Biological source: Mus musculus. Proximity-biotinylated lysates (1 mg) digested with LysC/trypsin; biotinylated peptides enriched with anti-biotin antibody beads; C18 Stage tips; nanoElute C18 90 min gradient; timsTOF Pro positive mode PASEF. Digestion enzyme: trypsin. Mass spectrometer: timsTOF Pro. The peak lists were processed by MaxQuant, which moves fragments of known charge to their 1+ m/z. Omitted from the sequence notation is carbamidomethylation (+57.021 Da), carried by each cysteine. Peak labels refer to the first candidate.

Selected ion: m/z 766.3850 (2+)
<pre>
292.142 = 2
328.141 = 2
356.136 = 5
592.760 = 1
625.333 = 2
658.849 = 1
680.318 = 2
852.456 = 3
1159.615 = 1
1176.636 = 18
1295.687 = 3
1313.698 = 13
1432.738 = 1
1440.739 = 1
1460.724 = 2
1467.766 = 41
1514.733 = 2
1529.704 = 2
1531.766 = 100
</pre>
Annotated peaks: y5 625.333; y7 +NI 852.456; y10 +PQV 1176.636; y11 +H 1313.698; y12 +M(+15.99) 1460.724; b3 +AM(+15.99)H 356.136; b6 +PQV 680.318; y10-NH3 1159.615; y11-H2O 1295.687; b3-CH4SO 292.142; a3 328.141; precursor 1531.766
Suggested sequence: AM(+15.99)HPQVNIYSVTR (90%)
Modifications: oxidation on M2; Calculated mass: 1530.7613 Da; Precursor error: -3.8 ppm; Share of listed intensity explained: 75%; Cleavages seen: 5 of 12; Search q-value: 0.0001; Organism: Mus musculus; Residues the ladder does not order: P4-V6, N7-I8, Y9-R13